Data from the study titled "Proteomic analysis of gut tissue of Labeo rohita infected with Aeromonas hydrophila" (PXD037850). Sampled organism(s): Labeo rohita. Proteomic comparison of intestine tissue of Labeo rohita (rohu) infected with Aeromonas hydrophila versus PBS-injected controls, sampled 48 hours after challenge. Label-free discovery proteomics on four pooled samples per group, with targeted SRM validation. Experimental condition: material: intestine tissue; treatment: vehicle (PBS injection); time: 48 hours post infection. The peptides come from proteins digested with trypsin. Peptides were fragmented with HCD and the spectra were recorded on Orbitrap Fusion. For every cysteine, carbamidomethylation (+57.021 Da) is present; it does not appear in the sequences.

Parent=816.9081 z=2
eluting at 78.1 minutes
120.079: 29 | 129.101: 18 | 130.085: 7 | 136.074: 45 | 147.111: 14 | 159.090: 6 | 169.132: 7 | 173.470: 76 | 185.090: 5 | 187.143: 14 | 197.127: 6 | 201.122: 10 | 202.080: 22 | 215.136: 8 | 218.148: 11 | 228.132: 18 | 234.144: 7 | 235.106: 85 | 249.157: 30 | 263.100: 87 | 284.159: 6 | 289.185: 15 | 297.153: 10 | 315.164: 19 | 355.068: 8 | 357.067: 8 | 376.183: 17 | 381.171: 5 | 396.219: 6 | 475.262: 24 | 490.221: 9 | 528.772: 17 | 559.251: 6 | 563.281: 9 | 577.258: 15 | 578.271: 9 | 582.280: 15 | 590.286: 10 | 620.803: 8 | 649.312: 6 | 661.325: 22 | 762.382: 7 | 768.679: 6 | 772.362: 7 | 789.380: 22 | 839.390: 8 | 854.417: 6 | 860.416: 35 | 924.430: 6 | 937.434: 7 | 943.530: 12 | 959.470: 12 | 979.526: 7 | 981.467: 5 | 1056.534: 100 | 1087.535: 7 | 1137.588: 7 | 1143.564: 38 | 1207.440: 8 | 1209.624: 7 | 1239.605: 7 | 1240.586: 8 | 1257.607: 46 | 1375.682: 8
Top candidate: DFINSPVAQADWAAK
Confidence in the match: confident, 99%
Elemental formula: C74H109N19O23; Error: +4.5 ppm; Backbone bonds with an ion: 12 of 14; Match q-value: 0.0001; Organism: Labeo rohita
Peak assignments:
ion	m/z
imm(F)	120.079
y1-H2O	129.101
y1-NH3	130.085
y1	147.111
imm(W)	159.090
internal PV-CO	169.132
internal SP	185.090
internal PV	197.127
y2-NH3	201.122
internal NS	202.080
y2	218.148
internal IN	228.132
a2	235.106
b2	263.100
internal SPV	284.159
y3	289.185
internal INS-H2O	297.153
internal INS	315.164
b3	376.183
internal PVAQ	396.219
y4	475.262
b4	490.221
y10++	528.772
b5-H2O	559.251
y11-H2O++	563.281
b5	577.258
internal PVAQAD	582.280
y5	590.286
y6	661.325
y7	789.380
y8	860.416
y10	1056.534
y11	1143.564
y12-H2O	1239.605
y12-NH3	1240.586
y12	1257.607